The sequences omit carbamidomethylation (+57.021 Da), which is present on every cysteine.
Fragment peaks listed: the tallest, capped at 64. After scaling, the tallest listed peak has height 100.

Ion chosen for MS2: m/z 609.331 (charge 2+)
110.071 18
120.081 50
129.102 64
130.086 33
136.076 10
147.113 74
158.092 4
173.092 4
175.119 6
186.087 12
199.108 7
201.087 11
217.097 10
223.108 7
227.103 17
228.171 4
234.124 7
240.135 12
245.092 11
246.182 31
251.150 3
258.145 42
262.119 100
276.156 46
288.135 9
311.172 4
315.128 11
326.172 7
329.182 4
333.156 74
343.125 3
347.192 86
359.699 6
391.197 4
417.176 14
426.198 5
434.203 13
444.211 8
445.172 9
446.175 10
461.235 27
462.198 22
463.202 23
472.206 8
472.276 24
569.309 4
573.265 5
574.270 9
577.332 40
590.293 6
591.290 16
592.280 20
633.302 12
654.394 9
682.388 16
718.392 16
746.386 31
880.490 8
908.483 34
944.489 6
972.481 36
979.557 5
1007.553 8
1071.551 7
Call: RIEM[Oxidation]SIPEVK
Confidence: 0.90
Chemical formula: C52H92N14O17S
Explained intensity: 36%
Neutral mass: 1216.647 Da
Matched peaks:
mz,ion
147.113,y1
129.102,y1-H2O
577.332,parent-CH4SO++
972.481,b8
908.483,b8-CH4SO
130.086,y1-NH3
746.386,b6
246.182,y2
472.276,y4
682.388,b6-CH4SO
718.392,a6
633.302,b5
1007.553,b9-CH4SO
326.172,internal PEV
1071.551,b9
944.489,a8
228.171,y2-H2O

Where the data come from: Proteolysis was carried out with trypsin. Fragmentation was carried out by HCD, with Orbitrap Exploris 480 as the instrument.